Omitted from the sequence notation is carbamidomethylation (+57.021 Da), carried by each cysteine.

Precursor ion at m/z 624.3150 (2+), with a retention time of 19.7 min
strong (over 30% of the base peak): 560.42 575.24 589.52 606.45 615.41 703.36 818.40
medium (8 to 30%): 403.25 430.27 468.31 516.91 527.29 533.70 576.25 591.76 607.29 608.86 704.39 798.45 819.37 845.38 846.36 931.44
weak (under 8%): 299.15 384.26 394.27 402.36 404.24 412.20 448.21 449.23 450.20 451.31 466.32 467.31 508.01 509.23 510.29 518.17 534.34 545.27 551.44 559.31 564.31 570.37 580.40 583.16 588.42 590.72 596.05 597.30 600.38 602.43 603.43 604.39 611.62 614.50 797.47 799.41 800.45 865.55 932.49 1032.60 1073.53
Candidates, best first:
#1 GASTLDKGDVER: 0.99
Modified residues: none
Calculated monoisotopic mass: 1246.6153 Da
Mass error: +0.1 ppm
Cleavages seen: 9 of 11
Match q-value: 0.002
Specificity: one end was not made by the enzyme
Order taken from the database: G1-A2, V10-E11
Identified fragments:
mz,ion
818.40,y7
703.36,y6
560.42,y10^2
615.41,prec-18^2
575.24,y5
403.25,y3
845.38,b9
516.91,y9^2
931.44,y8
819.37,y7 isotope
704.39,y6 isotope
527.29,b6-18
430.27,b5
846.36,b9 isotope
576.25,y5 isotope
932.49,y8 isotope
545.27,b6
1073.53,b11
466.32,y8^2
518.17,y4
412.20,b5-18
299.15,b4-18
1032.60,y9
404.24,y3 isotope

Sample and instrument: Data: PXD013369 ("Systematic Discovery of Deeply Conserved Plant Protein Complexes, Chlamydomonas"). Species sampled: Chlamydomonas reinhardtii. Conditions of this sample: run type: fraction series; material: whole cells; fraction: 50. Proteins were cut into peptides with trypsin. Fragmentation was carried out by CID. Fragments were measured at unit resolution, so match them within 0.5 m/z.